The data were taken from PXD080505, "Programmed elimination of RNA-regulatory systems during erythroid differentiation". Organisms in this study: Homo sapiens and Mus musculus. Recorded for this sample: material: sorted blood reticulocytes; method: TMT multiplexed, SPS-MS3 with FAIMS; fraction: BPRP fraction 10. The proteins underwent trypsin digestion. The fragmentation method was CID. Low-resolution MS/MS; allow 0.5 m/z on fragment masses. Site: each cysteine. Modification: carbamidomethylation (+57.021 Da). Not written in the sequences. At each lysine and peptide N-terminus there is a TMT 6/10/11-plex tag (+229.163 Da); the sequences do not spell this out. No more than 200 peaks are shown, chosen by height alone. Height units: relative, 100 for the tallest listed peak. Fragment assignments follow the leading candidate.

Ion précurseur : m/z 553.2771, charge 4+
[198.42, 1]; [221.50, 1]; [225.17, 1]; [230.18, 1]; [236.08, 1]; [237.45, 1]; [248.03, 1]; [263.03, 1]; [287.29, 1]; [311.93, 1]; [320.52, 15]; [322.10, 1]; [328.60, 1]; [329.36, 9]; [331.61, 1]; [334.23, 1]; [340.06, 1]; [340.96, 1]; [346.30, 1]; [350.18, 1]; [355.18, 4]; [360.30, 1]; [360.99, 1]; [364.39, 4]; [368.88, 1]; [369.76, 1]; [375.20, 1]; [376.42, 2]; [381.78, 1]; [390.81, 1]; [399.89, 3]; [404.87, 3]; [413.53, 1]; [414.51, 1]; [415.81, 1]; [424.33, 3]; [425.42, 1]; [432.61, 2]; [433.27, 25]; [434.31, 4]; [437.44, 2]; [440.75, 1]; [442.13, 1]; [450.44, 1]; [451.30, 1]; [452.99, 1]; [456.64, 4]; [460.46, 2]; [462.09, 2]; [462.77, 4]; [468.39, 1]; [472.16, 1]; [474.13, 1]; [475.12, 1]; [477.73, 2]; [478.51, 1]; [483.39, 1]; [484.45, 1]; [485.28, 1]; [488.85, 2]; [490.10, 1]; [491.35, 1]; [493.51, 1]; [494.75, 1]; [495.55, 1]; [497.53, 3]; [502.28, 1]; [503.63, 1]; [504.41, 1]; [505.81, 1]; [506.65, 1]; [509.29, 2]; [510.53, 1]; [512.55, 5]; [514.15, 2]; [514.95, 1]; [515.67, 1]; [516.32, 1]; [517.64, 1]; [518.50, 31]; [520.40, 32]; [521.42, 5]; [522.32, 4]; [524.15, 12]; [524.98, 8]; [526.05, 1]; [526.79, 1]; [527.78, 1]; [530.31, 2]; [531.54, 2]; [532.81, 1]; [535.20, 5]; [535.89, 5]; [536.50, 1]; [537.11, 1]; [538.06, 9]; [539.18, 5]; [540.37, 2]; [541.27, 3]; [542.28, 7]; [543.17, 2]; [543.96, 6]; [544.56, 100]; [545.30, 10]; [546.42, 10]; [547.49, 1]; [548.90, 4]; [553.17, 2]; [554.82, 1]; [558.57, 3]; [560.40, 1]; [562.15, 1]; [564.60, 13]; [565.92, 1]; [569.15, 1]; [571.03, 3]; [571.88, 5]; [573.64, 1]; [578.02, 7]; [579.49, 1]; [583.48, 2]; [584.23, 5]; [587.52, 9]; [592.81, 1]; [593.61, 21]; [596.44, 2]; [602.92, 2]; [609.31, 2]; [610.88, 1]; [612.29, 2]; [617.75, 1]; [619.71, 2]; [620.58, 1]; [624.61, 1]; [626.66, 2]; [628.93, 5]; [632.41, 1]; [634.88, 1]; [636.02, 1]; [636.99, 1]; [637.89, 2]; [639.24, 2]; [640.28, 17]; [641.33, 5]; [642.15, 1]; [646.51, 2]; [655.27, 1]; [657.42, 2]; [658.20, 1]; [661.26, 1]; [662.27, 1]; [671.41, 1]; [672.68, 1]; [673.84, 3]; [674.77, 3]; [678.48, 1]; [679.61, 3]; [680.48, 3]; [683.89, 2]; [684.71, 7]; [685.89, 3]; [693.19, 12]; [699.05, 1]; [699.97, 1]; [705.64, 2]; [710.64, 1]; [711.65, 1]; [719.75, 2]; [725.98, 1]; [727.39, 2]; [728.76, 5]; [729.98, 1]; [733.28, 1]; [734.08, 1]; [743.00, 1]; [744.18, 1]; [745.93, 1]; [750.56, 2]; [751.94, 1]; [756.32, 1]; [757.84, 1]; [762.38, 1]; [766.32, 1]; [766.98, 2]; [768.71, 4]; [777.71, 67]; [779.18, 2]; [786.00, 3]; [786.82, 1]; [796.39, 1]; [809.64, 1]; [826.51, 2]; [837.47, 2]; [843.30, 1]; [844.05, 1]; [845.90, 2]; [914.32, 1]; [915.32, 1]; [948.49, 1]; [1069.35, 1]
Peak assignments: 433.27 = y2 +GK, 520.40 = y3 +S, 329.36 = y4++ +H, 628.93 = y9++, 693.19 = y10++ +Q, 786.00 = y12++ +SV, 424.33 = b2 +GH, 640.28 = b4 +TD, 320.52 = b4++, 546.42 = b8++, 646.51 = b10++ +IS, 777.71 = b12++ +FD, 564.60 = b13+++ +H, 593.61 = b14+++ or b9-H2O++, 425.42 = b2 isotope, 434.31 = y2 isotope, 521.42 = y3 isotope, 641.33 = b4 isotope
Candidate peptides:
- GHTDSVQDISFDHSGK + a sodium ion in place of a proton (+21.982 Da) (site open) [probable]
Neutral mass: 2209.079 Da